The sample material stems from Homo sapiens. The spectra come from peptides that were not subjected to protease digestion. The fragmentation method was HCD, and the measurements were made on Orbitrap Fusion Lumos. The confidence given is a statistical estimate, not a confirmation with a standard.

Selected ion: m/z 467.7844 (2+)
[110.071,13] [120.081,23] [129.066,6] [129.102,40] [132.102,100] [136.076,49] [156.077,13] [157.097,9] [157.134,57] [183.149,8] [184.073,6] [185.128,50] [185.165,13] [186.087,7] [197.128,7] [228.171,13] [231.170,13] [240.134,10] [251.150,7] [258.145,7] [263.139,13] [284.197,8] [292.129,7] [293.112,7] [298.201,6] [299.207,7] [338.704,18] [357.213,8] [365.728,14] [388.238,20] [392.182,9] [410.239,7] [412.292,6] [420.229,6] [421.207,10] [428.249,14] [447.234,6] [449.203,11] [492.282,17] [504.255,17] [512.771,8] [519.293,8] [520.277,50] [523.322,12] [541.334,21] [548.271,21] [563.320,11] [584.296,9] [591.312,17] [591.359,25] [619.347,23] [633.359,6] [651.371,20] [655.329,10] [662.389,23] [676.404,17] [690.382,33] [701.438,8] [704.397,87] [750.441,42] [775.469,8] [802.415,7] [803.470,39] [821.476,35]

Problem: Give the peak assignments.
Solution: 132.10: y1 +L | 231.17: y2 +V | 651.37: y5 +KEY | 750.44: y6 +V | 821.48: y7 +A | 185.13: b2 +IA | 284.20: b3 +V | 412.29: b4 +K | 541.33: b5 +E | 704.40: b6 +Y | 803.47: b7 +V | 633.36: y5-H2O | 523.32: b5-H2O | 157.13: a2 | 676.40: a6 | 775.47: a7 | 228.17: internal VK | 240.13: internal KE-H2O | 258.15: internal KE | 263.14: internal YV | 293.11: internal EY | 299.21: internal AVK | 357.21: internal VKE | 392.18: internal EYV | 421.21: internal KEY | 428.25: internal AVKE | 520.28: internal VKEY | 136.08: Imm-Y

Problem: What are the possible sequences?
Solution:
- IAVKEYVL (confidence 99%)

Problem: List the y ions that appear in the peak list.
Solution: y1, y2, y5, y6 and y7.